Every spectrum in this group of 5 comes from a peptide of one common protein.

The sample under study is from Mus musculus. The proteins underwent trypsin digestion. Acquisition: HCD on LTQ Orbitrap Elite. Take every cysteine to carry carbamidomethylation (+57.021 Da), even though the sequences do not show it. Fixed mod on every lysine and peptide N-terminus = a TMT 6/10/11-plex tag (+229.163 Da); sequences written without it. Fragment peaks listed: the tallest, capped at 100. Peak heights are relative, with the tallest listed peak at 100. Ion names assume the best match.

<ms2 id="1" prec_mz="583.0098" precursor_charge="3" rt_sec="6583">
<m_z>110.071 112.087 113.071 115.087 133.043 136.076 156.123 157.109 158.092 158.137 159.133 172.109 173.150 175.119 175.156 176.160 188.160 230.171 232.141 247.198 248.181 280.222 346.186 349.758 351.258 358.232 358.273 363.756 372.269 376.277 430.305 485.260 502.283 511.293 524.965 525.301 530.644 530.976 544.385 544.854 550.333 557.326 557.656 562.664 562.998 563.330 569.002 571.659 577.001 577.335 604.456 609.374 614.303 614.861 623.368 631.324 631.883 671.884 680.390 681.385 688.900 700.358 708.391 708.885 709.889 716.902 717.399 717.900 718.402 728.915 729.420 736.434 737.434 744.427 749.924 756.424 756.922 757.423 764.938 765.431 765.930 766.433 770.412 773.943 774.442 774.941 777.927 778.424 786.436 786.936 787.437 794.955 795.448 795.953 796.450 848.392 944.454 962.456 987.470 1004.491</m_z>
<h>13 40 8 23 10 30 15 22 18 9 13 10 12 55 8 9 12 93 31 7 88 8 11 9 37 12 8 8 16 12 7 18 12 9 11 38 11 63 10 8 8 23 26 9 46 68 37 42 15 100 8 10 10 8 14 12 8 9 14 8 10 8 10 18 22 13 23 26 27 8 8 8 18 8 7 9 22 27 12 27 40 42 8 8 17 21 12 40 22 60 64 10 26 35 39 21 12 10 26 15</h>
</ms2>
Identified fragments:
y1: 175.12
y2: 232.14
y4: 502.28
y5: 631.32
y8: 1004.49
b2^2+: 372.27
b6^2+: 623.37
b7^2+: 680.39
y1-H2O: 157.11
y1-NH3: 158.09
y4-NH3: 485.26
y5-NH3: 614.30
y8-NH3: 987.47
b2-NH3^2+: 363.76
b5-NH3^2+: 550.33
b6-NH3^2+: 614.86
b7-NH3^2+: 671.88
b8-NH3^2+: 749.92
precursor-H2O^3+: 577.00
precursor-NH3^3+: 577.34
R-NH3 immonium: 112.09
cleaved tag: 230.17
Peptide: KRPFEENRGR, high

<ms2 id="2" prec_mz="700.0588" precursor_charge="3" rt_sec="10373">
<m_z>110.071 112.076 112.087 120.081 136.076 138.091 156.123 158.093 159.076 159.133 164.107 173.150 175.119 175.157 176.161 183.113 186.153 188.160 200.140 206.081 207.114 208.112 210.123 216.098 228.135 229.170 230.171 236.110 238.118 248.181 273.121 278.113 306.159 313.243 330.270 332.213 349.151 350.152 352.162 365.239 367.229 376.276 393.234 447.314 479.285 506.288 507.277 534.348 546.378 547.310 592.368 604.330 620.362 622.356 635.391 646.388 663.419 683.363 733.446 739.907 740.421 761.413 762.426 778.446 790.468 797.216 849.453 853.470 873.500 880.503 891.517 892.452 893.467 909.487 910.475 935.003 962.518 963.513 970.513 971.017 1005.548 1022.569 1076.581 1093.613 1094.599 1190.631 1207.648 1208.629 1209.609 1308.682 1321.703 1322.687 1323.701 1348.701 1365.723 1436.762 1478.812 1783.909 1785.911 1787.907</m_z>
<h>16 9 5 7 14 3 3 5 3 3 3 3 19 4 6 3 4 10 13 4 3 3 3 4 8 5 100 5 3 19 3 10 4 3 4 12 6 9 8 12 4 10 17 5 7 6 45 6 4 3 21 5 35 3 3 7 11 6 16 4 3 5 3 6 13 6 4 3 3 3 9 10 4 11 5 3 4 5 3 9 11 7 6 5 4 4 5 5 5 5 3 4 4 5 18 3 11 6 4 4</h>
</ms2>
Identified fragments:
y1: 175.12
y2: 306.16
y3: 663.42
y3^2+: 332.21
y4: 778.45
y5: 909.49
y6: 1022.57
y7: 1093.61
y7^2+: 547.31
y8: 1207.65
y8^2+: 604.33
y10: 1365.72
y10^2+: 683.36
y11: 1478.81
y11^2+: 739.91
y13^2+: 853.47
b1: 393.23
b2: 507.28
b3: 620.36
b4: 733.45
b5: 790.47
b6: 891.52
b7: 1005.55
b13^2+: 962.52
y1-NH3: 158.09
y3-NH3: 646.39
y4-NH3: 761.41
y5-NH3: 892.45
y8-NH3: 1190.63
y10-NH3: 1348.70
b6-H2O: 873.50
a1: 365.24
a2: 479.29
a3: 592.37
internal-GT: 159.08
internal-NI-CO: 200.14
internal-TN: 216.10
internal-NI: 228.14
internal-GTN: 273.12
R-NH3 immonium: 112.09
Y immonium: 136.08
cleaved tag: 230.17
Peptide: YNILGTNAIMDKMR, high

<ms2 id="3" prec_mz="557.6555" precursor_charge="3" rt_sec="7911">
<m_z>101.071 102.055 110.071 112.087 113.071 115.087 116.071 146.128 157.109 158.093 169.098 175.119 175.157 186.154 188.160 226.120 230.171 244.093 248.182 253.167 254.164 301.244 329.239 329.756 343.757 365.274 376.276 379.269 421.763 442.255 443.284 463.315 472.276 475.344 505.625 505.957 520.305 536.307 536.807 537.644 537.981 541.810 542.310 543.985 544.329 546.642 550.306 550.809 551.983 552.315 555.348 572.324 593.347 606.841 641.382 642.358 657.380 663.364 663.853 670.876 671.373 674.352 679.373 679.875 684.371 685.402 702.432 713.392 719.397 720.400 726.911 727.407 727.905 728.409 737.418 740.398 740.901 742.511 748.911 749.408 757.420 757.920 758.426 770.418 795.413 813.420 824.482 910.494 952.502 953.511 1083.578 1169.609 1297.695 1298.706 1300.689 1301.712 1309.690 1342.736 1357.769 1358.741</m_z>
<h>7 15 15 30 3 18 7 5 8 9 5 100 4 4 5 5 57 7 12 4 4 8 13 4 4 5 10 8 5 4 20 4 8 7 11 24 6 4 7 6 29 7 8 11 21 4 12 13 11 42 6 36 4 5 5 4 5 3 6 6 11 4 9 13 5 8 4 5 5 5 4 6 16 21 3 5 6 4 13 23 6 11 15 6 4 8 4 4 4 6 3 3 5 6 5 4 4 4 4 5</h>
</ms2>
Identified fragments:
y1: 175.12
y10: 1342.74
b1: 329.24
b2: 443.28
b3: 572.32
b4: 685.40
b7^2+: 550.31
b8^2+: 606.84
b9^2+: 670.88
b10^2+: 748.91
y1-H2O: 157.11
y1-NH3: 158.09
y3-NH3: 442.26
y5-NH3: 684.37
y6-NH3: 813.42
y8-NH3^2+: 541.81
b5-NH3: 824.48
b6-NH3: 953.51
b10-NH3^2+: 740.40
a1: 301.24
a3: 544.33
precursor-NH3^3+: 551.98
Q immonium: 101.07
E immonium: 102.06
R-NH3 immonium: 112.09
cleaved tag: 230.17
y8-NH3^2+ iso1: 542.31
b7^2+ iso1: 550.81
b10-NH3^2+ iso1: 740.90
Peptide: VNELREELQRR, high

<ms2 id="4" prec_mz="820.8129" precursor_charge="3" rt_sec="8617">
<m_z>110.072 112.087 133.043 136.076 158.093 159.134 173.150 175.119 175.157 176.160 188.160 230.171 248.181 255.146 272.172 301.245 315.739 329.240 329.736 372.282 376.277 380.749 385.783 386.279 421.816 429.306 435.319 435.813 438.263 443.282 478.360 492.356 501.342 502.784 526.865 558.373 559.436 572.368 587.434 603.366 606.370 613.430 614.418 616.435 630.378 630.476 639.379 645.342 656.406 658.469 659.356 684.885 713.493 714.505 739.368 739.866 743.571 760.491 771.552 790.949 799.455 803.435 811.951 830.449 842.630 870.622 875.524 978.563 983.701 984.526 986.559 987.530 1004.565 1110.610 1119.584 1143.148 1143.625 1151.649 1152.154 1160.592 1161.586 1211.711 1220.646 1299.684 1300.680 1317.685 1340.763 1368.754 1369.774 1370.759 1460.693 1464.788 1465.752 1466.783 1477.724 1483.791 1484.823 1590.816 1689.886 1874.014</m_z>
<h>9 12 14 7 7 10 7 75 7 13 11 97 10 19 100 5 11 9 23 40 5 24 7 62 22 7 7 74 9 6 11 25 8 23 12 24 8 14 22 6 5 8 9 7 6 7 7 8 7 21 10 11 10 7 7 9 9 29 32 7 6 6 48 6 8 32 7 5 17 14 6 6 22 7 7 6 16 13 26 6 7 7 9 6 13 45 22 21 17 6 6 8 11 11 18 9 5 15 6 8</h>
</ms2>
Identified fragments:
y1: 175.12
y4: 760.49
y4^2+: 380.75
y5: 875.52
y5^2+: 438.26
y6: 1004.57
y6^2+: 502.78
y7: 1119.58
y8: 1220.65
y9: 1317.69
y9^2+: 659.36
y10: 1477.72
y10^2+: 739.37
y11: 1590.82
y12: 1689.89
y14: 1874.01
b1: 587.43
b2: 658.47
b2^2+: 329.74
b3: 771.55
b3^2+: 386.28
b4: 870.62
b4^2+: 435.81
b5: 983.70
b5^2+: 492.36
b6^2+: 572.37
y1-NH3: 158.09
y3-NH3: 630.38
y6-H2O: 986.56
y6-NH3: 987.53
y9-H2O: 1299.68
y9-NH3: 1300.68
y10-NH3: 1460.69
a1: 559.44
a2: 630.48
a4: 842.63
R-NH3 immonium: 112.09
C(cam) immonium: 133.04
cleaved tag: 230.17
y10^2+ iso1: 739.87
Peptide: KAIVICPTDEDLKDR, high

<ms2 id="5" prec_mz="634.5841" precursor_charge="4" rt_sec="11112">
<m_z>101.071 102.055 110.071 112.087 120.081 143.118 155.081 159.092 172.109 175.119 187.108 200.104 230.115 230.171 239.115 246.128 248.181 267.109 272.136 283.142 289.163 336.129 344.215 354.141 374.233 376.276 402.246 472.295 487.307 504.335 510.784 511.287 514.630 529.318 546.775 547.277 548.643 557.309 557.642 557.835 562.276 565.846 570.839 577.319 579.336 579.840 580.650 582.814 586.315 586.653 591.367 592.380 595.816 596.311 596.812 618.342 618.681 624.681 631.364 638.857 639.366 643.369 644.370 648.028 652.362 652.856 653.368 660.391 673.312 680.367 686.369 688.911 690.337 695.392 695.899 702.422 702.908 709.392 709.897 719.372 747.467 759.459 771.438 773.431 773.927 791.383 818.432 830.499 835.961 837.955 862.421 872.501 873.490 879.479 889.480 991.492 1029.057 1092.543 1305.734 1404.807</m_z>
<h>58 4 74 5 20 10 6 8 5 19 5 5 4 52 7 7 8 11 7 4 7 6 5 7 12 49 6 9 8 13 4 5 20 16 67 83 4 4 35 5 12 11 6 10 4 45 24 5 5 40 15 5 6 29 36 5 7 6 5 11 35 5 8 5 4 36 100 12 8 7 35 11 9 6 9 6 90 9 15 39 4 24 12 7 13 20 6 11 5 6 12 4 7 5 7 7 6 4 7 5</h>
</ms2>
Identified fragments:
y1: 175.12
y2: 289.16
y3: 402.25
y4: 562.28
y5: 690.34
y6: 791.38
y7: 862.42
b1: 344.22
b7: 1092.54
b7^2+: 546.78
b8^2+: 596.31
b9^2+: 652.86
b10^2+: 709.39
b11^2+: 773.43
y2-NH3: 272.14
y5-NH3: 673.31
Q immonium: 101.07
R-NH3 immonium: 112.09
W immonium: 159.09
cleaved tag: 230.17
b7^2+ iso1: 547.28
b8^2+ iso1: 596.81
b10^2+ iso1: 709.90
Peptide: NYAGRWDVLIQQATQCLNR, high

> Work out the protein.
Heterogeneous nuclear ribonucleoprotein U-like protein 1 (Hnrnpul1, Q8VDM6).

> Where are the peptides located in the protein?
VNELREELQRR (8-18), KRPFEENRGR (173-182), YNILGTNAIMDKMR (451-464), NYAGRWDVLIQQATQCLNR (473-491), KAIVICPTDEDLKDR (528-542).

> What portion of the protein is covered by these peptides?
Coverage 8% (69/859 residues).